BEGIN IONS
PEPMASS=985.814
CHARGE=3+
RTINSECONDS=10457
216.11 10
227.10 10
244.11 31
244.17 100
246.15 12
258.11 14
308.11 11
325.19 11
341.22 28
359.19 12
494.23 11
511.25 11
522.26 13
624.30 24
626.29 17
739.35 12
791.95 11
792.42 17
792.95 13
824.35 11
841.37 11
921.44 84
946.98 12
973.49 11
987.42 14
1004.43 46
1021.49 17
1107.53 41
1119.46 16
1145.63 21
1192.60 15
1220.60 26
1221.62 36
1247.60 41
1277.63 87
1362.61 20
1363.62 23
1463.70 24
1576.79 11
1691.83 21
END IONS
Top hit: QRPEQGLEWIGWIDPENGNTIYDPK
Estimated probability: 90%
Mods: none; Calculated mass: 2954.4199 Da; Backbone bonds with an ion: 6 of 24; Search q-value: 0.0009
Assigned peaks: 227.10 internal PE | 244.17 y_2 | 258.11 internal EQ | 359.19 y_3 | 494.23 b_4-NH3 | 522.26 y_4 | 624.30 y_11(2+) | 921.44 b_8-NH3 | 1021.49 y_9 | 1107.53 b_9-NH3 | 1220.60 b_10-NH3 | 1247.60 y_11 | 1277.63 b_11-NH3 | 1362.61 y_12 | 1363.62 y_12 13C | 1463.70 b_12-NH3 | 1576.79 b_13-NH3 | 1691.83 b_14-NH3

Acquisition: Cleavage enzyme: trypsin. Run on Q Exactive HF, fragmented with HCD.